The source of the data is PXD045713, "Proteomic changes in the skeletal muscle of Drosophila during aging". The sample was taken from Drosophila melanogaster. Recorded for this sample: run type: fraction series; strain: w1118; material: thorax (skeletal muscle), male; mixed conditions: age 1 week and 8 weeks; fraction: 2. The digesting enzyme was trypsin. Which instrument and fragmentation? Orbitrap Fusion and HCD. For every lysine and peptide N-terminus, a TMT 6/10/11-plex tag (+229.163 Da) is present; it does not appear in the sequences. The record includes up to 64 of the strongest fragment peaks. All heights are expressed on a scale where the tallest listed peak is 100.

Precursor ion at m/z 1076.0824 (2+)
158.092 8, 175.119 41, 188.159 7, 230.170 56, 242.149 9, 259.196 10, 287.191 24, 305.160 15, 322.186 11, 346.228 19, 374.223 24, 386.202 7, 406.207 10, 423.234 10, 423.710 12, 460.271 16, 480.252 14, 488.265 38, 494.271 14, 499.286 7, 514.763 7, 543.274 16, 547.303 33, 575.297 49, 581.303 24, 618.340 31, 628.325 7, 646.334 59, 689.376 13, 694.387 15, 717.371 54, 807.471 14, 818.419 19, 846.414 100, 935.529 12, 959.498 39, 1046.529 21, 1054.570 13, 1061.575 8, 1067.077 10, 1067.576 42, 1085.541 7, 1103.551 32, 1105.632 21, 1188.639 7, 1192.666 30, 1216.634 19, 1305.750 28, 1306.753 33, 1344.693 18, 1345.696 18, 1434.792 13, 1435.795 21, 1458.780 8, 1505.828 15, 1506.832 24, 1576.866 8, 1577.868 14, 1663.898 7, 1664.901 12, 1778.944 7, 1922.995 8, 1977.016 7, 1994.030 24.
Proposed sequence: GSNSAAELSGLQLLSATFR [0.99]
Modified residues: only the fixed ones; Elemental formula: C90[13C]4H156N25[15N]O31; Mass error: -1.5 ppm; Cleavages seen: 18 of 18; Measured neutral mass: 2150.150 Da; Stretches of unproven order: none
Annotation:
y1-NH3 158.092
y1 175.119
intact tag 230.170
internal LQ 242.149
a1 259.196
b1 287.191
y2-NH3 305.160
y2 322.186
a2 346.228
b2 374.223
internal SGLQ 386.202
y3-NH3 406.207
y3 423.234
a3 460.271
b3 488.265
y4 494.271
a4 547.303
b4 575.297
y5 581.303
a5 618.340
b5-H2O 628.325
b5 646.334
a6 689.376
y6 694.387
b6 717.371
y7 807.471
a7 818.419
b7 846.414
y8 935.529
b8 959.498
b9 1046.529
parent-H2O 2+ 1067.077
parent-NH3 2+ 1067.576
b10-H2O 1085.541
b10 1103.551
y10 1105.632
a11 1188.639
y11 1192.666
b11 1216.634
y12 1305.750
y12 iso1 1306.753
b12 1344.693
b12 iso1 1345.696
y13 1434.792
y13 iso1 1435.795
y14 1505.828
y14 iso1 1506.832
y15 1576.866
y15 iso1 1577.868
y16 1663.898
y16 iso1 1664.901